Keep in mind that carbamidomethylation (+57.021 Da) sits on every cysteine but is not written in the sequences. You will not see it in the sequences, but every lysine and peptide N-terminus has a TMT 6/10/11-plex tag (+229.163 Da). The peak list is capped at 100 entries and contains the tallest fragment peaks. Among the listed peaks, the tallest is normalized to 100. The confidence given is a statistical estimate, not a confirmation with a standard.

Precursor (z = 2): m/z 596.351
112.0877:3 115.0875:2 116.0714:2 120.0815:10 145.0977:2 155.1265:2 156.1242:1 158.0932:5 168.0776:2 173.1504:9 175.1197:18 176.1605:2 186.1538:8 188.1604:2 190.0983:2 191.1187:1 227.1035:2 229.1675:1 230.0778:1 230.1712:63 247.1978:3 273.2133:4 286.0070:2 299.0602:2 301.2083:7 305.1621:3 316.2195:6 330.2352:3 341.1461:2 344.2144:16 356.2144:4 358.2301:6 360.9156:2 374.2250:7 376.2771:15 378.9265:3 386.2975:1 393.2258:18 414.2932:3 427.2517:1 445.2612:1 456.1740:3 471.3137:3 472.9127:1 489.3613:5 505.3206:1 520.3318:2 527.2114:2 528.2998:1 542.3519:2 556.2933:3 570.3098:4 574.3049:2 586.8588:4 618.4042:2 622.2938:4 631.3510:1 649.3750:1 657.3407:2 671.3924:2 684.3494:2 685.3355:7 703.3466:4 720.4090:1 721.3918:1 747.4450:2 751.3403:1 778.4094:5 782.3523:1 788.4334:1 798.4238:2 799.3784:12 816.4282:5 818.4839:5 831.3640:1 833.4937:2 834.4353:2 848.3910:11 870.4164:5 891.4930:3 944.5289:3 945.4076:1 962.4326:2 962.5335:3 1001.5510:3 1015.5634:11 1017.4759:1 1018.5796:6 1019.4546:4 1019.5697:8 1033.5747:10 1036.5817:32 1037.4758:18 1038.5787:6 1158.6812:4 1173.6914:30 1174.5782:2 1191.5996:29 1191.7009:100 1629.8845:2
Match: AIGCGQK (0.90)
Modifications: only the fixed ones
Elemental formula: C45[13C]8H92N12[15N]2O14S
Cleavages seen: 5 of 6
Taxon: Cupriavidus necator
Neutral mass: 1190.687 Da
Residues whose order the peaks leave open: G5-Q6
Matched peaks:
230.1712 → cleaved tag
273.2133 → a1
301.2083 → b1
376.2771 → y1
386.2975 → a2
414.2932 → b2
471.3137 → b3
631.3510 → b4
721.3918 → y4
778.4094 → y5
788.4334 → a6
798.4238 → b6-18
816.4282 → b6
891.4930 → y6
1191.7009 → precursor

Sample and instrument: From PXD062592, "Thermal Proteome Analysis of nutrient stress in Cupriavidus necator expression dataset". Sampled organism(s): Cupriavidus necator H16. Peptides were generated by digestion with trypsin. Instrument used: Q Exactive. Processing: isotope clusters collapsed and converted to charge 1; other peaks left as measured.